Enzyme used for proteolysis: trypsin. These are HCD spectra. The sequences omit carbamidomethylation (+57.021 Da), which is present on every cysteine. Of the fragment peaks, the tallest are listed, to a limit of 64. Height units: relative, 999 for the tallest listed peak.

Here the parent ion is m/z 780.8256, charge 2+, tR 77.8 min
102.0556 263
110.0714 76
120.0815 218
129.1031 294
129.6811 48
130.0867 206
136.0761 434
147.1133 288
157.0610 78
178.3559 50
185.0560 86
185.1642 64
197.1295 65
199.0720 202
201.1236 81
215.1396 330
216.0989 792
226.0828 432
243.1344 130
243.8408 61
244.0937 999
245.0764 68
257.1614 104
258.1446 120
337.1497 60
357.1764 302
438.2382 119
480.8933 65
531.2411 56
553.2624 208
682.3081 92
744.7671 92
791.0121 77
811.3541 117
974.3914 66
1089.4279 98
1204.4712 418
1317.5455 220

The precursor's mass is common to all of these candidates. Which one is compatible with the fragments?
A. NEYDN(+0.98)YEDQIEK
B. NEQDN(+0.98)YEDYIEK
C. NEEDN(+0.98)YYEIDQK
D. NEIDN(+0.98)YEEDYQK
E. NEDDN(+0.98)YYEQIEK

The answer is D, NEIDN(+0.98)YEEDYQK.

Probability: 99%
Peak identities:
m/z 244.09: b2
m/z 216.10: a2
m/z 136.08: imm. Y
m/z 226.08: b2-H2O
m/z 1204.47: y9
m/z 215.14: internal EI-CO
m/z 357.18: b3
m/z 129.10: y1-H2O
m/z 147.11: y1
m/z 102.06: imm. E
m/z 1317.55: y10
m/z 553.26: y4
m/z 130.09: y1-NH3
m/z 243.13: internal EI
m/z 258.14: y2-NH3
m/z 438.24: y3
m/z 811.35: y6
m/z 257.16: y2-H2O
m/z 1089.43: y8
m/z 682.31: y5
m/z 245.08: internal ED
m/z 974.39: y7